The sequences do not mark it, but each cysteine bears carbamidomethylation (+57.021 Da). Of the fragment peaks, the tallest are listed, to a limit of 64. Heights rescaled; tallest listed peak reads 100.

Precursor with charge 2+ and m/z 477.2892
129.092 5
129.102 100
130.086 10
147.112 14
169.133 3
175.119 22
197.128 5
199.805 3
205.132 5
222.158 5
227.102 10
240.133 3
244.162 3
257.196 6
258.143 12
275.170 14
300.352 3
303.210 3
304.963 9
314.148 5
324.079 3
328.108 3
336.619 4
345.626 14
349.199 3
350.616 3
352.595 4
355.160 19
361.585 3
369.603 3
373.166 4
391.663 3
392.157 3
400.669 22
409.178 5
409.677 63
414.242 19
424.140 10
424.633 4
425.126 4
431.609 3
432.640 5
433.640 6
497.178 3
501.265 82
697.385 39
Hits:
- KKPVPEQK, probability 95%
Molecular formula: C43H76N12O12
Share of listed intensity explained: 52%
Backbone bonds with an ion: 4 of 7
Observed mass: 952.564 Da
Fragment annotation:
129.102,y1-H2O
130.086,y1-NH3
147.112,y1
257.196,b2
258.143,y2-NH3
275.170,y2
349.199,y6^2
355.160,int. PEQ
501.265,y4
697.385,y6

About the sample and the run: Organism(s): Mus musculus. Conditions of this sample: material: male germ cells; fraction: fraction 2. Proteins were cut into peptides with trypsin. Recorded with HCD fragmentation (instrument: Q Exactive HF).